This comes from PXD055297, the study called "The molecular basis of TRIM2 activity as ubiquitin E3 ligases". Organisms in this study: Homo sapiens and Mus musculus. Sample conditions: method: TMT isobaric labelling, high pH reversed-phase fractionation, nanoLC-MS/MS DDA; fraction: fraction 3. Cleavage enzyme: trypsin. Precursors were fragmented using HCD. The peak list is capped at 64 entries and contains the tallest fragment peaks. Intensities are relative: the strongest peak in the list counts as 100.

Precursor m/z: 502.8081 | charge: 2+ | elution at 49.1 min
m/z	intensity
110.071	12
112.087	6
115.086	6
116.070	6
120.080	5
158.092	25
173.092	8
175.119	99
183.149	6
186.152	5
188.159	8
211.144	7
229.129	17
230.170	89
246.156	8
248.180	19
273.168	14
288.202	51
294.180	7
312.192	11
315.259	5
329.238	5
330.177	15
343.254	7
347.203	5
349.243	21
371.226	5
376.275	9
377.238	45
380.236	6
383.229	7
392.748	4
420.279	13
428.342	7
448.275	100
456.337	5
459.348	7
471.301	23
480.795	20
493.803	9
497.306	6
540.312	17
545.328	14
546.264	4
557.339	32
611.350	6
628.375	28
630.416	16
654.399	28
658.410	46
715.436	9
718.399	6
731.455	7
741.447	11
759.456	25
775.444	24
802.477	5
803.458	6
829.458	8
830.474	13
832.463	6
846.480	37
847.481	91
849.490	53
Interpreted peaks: 175.119 -> y1 +R, 246.156 -> y2 +A, 347.203 -> y3 +T, 557.339 -> y5 +PL, 628.375 -> y6 +A, 377.238 -> b1 +(+229.16)-F, 448.275 -> b2 +A, 545.328 -> b3 +P, 658.410 -> b4 +L, 759.456 -> b5 +T, 158.092 -> y1-NH3, 229.129 -> y2-NH3, 330.177 -> y3-NH3, 540.312 -> y5-NH3, 611.350 -> y6-NH3, 741.447 -> b5-H2O, 349.243 -> a1, 420.279 -> a2, 630.416 -> a4, 493.803 -> precursor-H2O²⁺, 173.092 -> internal-TA, 183.149 -> internal-PL-CO, 211.144 -> internal-PL, 294.180 -> internal-PLT-H2O, 312.192 -> internal-PLT, 383.229 -> internal-APLT, 112.087 -> imm(R-NH3), 120.080 -> imm(F), 230.170 -> intact tag
Rank 1: (+229.16)-FAPLTAR [99%]
Modifications: a TMT 6/10/11-plex tag on the N-terminus
Formula: C44[13C]4H78N11[15N]O11
Calculated monoisotopic mass: 1003.6018 Da
Precursor error: -0.1 ppm
Matched intensity: 57%
Bond coverage: 6 of 6
Termini: one end was not made by the enzyme